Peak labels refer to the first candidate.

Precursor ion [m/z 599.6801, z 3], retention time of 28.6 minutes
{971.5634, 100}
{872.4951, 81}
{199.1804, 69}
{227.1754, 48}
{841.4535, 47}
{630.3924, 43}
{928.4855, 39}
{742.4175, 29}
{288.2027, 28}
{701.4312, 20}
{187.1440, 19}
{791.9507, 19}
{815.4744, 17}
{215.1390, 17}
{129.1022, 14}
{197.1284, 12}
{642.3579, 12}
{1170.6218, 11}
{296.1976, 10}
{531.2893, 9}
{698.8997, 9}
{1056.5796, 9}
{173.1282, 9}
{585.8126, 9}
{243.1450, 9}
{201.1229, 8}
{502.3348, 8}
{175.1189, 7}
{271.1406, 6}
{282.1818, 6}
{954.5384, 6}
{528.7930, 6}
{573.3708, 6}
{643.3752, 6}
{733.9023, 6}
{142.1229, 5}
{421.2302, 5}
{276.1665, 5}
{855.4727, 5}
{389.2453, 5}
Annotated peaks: 175.1189 y1 | 288.2027 y2 | 531.2893 y4 | 841.4535 y7 | 421.2302 y7(2+) | 928.4855 y8 | 1056.5796 y9 | 528.7930 y9(2+) | 1170.6218 y10 | 585.8126 y10(2+) | 642.3579 y11(2+) | 698.8997 y12(2+) | 742.4175 y13(2+) | 791.9507 y14(2+) | 215.1390 b2 | 733.9023 y13-NH3(2+) | 197.1284 b2-H2O | 296.1976 b3-H2O | 187.1440 a2
Peptide call: LTVSLLNKSPNVQDLR - confident, 99%
Calculated mass: 1796.0156 Da
Precursor mass error: +1.6 ppm
Bonds covered: 11 of 15
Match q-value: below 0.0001
Source protein: Membrane protein insertase YidC (yidC, B2URJ4)
Residues: 202-217
Taxon: Akkermansia muciniphila
Probable co-eluting peptide: LIVGNAGALITR/2 at m/z 599.37, with 227.1754 b2 | 276.1665 y2 | 502.3348 y4 | 573.3708 y5 | 630.3924 y6 | 701.4312 y7 | 815.4744 y8 | 872.4951 y9 | 971.5634 y10

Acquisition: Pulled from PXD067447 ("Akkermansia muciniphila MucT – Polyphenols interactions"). The sample analysed here came from Akkermansia muciniphila ATCC BAA-835. Recorded for this sample: strain: MucT (ATCC BAA-835); material: cells; medium: basal medium; treatment: vehicle control; time: 12 h. The digestion used trypsin. Data were collected with HCD fragmentation on Orbitrap Exploris 480.